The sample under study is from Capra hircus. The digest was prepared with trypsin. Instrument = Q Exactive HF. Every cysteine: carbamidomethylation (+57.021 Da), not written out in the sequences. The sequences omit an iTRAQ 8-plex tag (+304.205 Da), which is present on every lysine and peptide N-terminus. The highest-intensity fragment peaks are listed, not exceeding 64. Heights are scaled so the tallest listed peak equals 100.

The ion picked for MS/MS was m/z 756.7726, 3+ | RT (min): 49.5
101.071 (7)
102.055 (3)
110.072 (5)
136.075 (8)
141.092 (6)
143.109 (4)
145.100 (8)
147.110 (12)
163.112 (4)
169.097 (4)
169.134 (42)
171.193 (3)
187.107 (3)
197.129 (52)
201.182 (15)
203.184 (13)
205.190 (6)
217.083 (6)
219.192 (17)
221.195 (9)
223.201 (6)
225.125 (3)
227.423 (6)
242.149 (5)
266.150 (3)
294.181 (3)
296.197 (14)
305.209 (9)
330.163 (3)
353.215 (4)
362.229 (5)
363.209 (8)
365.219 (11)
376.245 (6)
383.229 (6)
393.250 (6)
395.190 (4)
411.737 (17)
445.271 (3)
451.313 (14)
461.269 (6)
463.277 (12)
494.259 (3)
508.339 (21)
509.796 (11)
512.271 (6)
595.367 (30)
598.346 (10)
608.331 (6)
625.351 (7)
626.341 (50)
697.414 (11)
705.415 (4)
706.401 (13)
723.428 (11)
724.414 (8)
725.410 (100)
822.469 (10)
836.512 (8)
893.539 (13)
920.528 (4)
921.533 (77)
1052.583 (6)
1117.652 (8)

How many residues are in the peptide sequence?
The peptide is 16 residues long.

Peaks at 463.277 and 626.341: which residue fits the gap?
The gap amounts to 163.064; the matching residue is tyrosine (Y) at residue mass 163.063.

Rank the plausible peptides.
GTYVPVPVVSELQSGK (confidence 0.99)

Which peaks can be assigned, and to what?
451.313 (y1), 508.339 (y2), 595.367 (y3), 723.428 (y4), 836.512 (y5), 1052.583 (y7), 362.229 (b1), 463.277 (b2), 626.341 (b3), 725.410 (b4), 822.469 (b5), 921.533 (b6), 1117.652 (b8), 705.415 (y4-H2O), 706.401 (y4-NH3), 353.215 (y4-H2O^2+), 445.271 (b2-H2O), 608.331 (b3-H2O), 598.346 (a3), 697.414 (a4), 893.539 (a6), 169.097 (internal VS-H2O), 169.134 (internal VP-CO), 187.107 (internal VS), 197.129 (internal VP), 217.083 (internal SE), 242.149 (internal LQ), 294.181 (internal PVP), 296.197 (internal VPV), 330.163 (internal SEL), 383.229 (internal PVVS), 393.250 (internal VPVP), 512.271 (internal PVVSE), 625.351 (internal PVVSEL), 101.071 (immonium Q), 102.055 (immonium E), 136.075 (immonium Y), 305.209 (whole tag)

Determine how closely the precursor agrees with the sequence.
A theoretical m/z of 756.7735 puts the error at -1.2 ppm.

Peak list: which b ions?
b1, b2, b3, b4, b5, b6 and b8.